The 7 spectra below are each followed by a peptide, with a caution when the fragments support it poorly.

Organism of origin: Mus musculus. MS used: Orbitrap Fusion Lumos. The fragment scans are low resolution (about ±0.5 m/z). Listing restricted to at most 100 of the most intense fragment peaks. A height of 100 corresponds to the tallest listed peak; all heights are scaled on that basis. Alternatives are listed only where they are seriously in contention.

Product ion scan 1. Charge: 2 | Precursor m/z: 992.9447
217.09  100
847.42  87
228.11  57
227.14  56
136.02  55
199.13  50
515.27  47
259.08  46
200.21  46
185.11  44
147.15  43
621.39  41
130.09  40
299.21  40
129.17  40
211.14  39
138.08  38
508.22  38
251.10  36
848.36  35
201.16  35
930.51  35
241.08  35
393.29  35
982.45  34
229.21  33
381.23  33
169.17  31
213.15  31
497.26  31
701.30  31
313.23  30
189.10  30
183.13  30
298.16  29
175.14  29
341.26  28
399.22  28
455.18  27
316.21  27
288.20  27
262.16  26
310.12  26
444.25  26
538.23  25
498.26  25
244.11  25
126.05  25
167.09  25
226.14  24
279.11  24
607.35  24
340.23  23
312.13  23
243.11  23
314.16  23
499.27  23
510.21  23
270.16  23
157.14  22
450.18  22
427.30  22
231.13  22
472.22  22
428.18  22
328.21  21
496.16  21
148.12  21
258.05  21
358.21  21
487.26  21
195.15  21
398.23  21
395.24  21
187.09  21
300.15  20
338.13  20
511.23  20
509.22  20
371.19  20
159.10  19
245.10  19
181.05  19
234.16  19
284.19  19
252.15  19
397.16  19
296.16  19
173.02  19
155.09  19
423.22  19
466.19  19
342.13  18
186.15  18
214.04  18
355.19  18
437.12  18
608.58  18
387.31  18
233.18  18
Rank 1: SEVQAIIEST[Phospho]PELDMDK
Confidence: 0.70
Other possibilities: SEVQAIIES[Phospho]TPELDMDK (0.30)
These differ only in where the modification sits.
Taxon: Mus musculus; Neutral mass: 1983.875 Da
Matched peaks (first sequence): 147.15 [y1] | 262.16 [y2] | 393.29 [y3] | 508.22 [y4] | 621.39 [y5] | 847.42 [y7] | 217.09 [b2] | 316.21 [b3] | 444.25 [b4] | 515.27 [b5] | 129.17 [y1-H2O] | 930.51 [y8-H3PO4] | 199.13 [b2-H2O] | 298.16 [b3-H2O] | 427.30 [b4-NH3] | 497.26 [b5-H2O] | 189.10 [a2] | 288.20 [a3] | 487.26 [a5] | 848.36 [y7 M+1]

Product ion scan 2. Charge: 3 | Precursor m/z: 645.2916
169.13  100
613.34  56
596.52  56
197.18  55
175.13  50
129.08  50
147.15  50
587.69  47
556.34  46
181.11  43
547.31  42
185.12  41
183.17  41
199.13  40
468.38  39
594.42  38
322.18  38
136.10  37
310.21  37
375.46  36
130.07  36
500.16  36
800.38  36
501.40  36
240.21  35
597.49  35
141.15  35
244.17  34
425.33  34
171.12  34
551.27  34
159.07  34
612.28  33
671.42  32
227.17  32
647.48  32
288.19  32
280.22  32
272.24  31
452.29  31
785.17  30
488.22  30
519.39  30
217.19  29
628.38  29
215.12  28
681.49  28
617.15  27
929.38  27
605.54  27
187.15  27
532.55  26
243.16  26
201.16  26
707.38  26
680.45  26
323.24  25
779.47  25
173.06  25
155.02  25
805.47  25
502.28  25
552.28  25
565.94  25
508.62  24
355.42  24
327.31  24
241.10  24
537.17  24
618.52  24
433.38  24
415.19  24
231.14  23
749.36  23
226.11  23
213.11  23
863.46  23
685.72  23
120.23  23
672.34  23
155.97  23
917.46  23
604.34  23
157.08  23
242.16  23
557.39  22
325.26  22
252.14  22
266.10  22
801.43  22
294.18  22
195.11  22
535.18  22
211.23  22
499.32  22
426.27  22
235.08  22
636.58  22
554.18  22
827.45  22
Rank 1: TPVKPS[Phospho]SVEEEDSFFR
Confidence: 0.45
Other possibilities: TPVKPSS[Phospho]VEEEDSFFR (0.40); T[Phospho]PVKPSSVEEEDSFFR (0.10)
These differ only in where the modification sits.
Taxon: Mus musculus; Neutral mass: 1932.853 Da
Matched peaks (first sequence): 175.13 [y1] | 322.18 [y2] | 556.34 [y4] | 671.42 [y5] | 800.38 [y6] | 929.38 [y7] | 199.13 [b2] | 280.22 [b3-H2O] | 171.12 [a2] | 749.36 [a7] | 120.23 [imm(F)] | 557.39 [y4 M+1] | 801.43 [y6 M+1]

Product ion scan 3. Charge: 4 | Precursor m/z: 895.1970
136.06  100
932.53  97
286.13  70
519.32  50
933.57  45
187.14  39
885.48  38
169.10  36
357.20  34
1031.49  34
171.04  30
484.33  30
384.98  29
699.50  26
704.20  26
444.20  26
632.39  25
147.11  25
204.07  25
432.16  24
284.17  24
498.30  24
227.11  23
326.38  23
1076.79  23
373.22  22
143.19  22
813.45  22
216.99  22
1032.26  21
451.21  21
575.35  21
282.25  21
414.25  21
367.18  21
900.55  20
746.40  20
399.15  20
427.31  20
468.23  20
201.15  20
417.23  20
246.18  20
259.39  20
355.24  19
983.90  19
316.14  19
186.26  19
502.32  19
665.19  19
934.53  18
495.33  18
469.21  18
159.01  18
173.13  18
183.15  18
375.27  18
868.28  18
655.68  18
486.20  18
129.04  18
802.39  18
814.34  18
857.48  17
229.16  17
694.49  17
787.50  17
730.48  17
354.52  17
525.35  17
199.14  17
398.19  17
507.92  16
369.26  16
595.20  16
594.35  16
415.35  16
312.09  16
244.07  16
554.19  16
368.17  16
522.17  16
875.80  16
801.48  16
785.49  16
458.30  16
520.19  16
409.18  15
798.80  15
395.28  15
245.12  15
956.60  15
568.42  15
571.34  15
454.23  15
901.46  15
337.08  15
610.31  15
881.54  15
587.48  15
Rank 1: VADVSISEVTTLLGNVHS[Phospho]PVVEGYVGENISGEVK
Confidence: 0.70
Other possibilities: VADVSISEVTT[Phospho]LLGNVHSPVVEGYVGENISGEVK (0.10); VADVSISEVT[Phospho]TLLGNVHSPVVEGYVGENISGEVK (0.10)
These differ only in where the modification sits.
Taxon: Mus musculus; Neutral mass: 3576.759 Da
Matched peaks (first sequence): 147.11 [y1] | 246.18 [y2] | 375.27 [y3] | 432.16 [y4] | 519.32 [y5] | 632.39 [y6] | 746.40 [y7] | 932.53 [y9] | 1031.49 [y10] | 171.04 [b2] | 286.13 [b3] | 801.48 [b8] | 900.55 [b9] | 229.16 [y2-NH3] | 414.25 [y4-H2O] | 367.18 [b4-H2O] | 454.23 [b5-H2O] | 357.20 [y3-H2O or a4] | 136.06 [imm(Y)] | 520.19 [y5 M+1] | 901.46 [b9 M+1] | 933.57 [y9 M+1]

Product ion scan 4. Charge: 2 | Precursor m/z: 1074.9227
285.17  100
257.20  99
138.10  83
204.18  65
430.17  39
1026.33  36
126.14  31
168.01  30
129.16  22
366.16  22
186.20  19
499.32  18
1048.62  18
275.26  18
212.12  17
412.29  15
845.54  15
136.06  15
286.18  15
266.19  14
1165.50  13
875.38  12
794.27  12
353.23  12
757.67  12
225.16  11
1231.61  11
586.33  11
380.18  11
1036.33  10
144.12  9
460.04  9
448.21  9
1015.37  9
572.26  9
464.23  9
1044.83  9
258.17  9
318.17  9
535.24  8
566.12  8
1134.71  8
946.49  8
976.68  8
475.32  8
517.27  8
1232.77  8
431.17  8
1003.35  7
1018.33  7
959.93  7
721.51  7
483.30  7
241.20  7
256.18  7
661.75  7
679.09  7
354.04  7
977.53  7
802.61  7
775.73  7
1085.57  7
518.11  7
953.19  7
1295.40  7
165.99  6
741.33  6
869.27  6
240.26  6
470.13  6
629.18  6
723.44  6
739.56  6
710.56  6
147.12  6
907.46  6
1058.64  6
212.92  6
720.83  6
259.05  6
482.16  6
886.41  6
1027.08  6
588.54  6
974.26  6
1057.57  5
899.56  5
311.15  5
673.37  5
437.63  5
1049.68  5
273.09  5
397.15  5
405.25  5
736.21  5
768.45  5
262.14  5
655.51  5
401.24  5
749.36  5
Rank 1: HFYSS[Phospho]SESEEEEESHKK
Confidence: 0.45
Other possibilities: HFYSSS[Phospho]ESEEEEESHKK (0.30); HFYS[Phospho]SSESEEEEESHKK (0.20)
These differ only in where the modification sits.
Taxon: Mus musculus; Neutral mass: 2147.831 Da
Matched peaks (first sequence): 147.12 [y1] | 275.26 [y2] | 412.29 [y3] | 499.32 [y4] | 886.41 [y7] | 1015.37 [y8] | 1231.61 [y10] | 285.17 [b2] | 448.21 [b3] | 535.24 [b4] | 129.16 [y1-H2O] | 430.17 [b3-H2O] | 517.27 [b4-H2O] | 907.46 [b8-H3PO4] | 1036.33 [b9-H3PO4] | 1165.50 [b10-H3PO4] | 257.20 [a2] | 1026.33 [prec-H3PO4²⁺] | 136.06 [imm(Y)] | 1232.77 [y10 M+1]

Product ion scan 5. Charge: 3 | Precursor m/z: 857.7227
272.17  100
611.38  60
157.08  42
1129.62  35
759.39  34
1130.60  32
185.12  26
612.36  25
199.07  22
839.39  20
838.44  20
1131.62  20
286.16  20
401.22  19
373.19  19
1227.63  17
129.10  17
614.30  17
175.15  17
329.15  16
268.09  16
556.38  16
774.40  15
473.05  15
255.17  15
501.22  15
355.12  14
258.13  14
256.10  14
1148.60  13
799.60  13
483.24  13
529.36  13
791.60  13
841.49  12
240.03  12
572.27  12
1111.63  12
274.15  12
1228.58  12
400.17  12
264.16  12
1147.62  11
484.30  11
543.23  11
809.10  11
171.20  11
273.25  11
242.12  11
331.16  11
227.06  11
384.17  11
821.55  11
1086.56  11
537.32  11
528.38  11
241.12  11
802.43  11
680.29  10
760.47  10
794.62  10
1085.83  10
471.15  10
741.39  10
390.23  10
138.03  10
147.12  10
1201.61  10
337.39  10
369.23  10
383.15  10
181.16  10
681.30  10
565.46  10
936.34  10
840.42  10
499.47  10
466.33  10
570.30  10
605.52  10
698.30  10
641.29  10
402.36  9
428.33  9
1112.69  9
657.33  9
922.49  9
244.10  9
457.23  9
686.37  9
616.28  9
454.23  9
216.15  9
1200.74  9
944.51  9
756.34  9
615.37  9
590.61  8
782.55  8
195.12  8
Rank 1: SPTSQDSAVAAQEAPGHGTS[Phospho]PLEPR as its M+1 isotope
Confidence: 0.75
Other possibilities: SPTSQDSAVAAQEAPGHGT[Phospho]SPLEPR as its M+1 isotope (0.25)
These differ only in where the modification sits.
Taxon: Mus musculus; Neutral mass: 2570.146 Da (M+1 peak)
Matched peaks (first sequence): 175.15 [y1] | 272.17 [y2] | 401.22 [y3] | 611.38 [y5] | 1227.63 [y11] | 185.12 [b2] | 286.16 [b3] | 373.19 [b4] | 501.22 [b5] | 616.28 [b6] | 774.40 [b8] | 944.51 [b10] | 572.27 [b12²⁺] | 255.17 [y2-NH3] | 384.17 [y3-NH3] | 838.44 [y8-H3PO4] | 1129.62 [y11-H3PO4] | 483.24 [b5-H2O] | 756.34 [b8-H2O] | 157.08 [a2] | 258.13 [a3] | 612.36 [y5 M+1] | 1228.58 [y11 M+1]

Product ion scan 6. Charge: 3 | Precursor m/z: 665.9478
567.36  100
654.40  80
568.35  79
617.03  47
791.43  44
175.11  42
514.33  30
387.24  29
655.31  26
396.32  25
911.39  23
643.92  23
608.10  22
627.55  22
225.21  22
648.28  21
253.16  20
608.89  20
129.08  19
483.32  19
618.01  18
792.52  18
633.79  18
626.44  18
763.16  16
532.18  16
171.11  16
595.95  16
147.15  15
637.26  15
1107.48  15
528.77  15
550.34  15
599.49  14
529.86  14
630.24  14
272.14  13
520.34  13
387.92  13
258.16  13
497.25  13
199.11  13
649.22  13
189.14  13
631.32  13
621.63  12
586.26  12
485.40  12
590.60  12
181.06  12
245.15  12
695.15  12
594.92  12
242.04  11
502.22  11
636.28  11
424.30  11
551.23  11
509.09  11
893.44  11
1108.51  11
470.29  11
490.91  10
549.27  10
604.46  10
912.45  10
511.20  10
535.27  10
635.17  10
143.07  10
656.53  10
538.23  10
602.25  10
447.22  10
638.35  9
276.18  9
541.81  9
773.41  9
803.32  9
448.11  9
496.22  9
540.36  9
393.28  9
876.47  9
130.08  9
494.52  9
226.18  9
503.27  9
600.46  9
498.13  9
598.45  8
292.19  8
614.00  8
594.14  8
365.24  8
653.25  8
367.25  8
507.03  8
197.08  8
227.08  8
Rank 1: STANHDSES[Phospho]PVHSPSAHR
Confidence: 0.75
Other possibilities: STANHDS[Phospho]ESPVHSPSAHR (0.20)
These differ only in where the modification sits.
Taxon: Mus musculus; Neutral mass: 1994.822 Da
Matched peaks (first sequence): 175.11 [y1] | 470.29 [y4] | 567.36 [y5] | 654.40 [y6] | 791.43 [y7] | 494.52 [y9²⁺] | 189.14 [b2] | 511.20 [b5] | 365.24 [y3-H2O] | 550.34 [y5-NH3] | 773.41 [y7-H2O] | 171.11 [b2-H2O] | 1107.48 [b11-H3PO4] | 911.39 [b17²⁺ or b9-H3PO4] | 655.31 [y6 M+1] | 792.52 [y7 M+1] | 1108.51 [b11-H3PO4 M+1]

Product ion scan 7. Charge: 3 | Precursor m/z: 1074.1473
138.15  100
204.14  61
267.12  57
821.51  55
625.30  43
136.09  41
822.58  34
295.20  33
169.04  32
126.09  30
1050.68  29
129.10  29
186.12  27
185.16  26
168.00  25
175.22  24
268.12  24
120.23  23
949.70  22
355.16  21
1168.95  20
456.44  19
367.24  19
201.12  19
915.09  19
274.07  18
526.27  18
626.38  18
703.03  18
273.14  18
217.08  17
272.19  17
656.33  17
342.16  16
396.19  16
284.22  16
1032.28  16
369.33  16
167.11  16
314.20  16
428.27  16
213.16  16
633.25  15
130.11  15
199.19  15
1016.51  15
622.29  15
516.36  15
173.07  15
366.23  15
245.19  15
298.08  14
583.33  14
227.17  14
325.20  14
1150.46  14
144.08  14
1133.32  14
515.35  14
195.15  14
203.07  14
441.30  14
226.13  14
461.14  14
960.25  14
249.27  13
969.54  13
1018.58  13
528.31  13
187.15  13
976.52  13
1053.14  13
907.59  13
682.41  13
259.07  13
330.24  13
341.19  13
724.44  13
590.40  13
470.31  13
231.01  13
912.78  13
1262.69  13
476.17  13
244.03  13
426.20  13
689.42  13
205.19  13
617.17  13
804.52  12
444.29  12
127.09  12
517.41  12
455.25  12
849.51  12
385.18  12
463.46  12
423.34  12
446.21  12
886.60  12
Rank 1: unassigned
Neutral mass: 3219.420 Da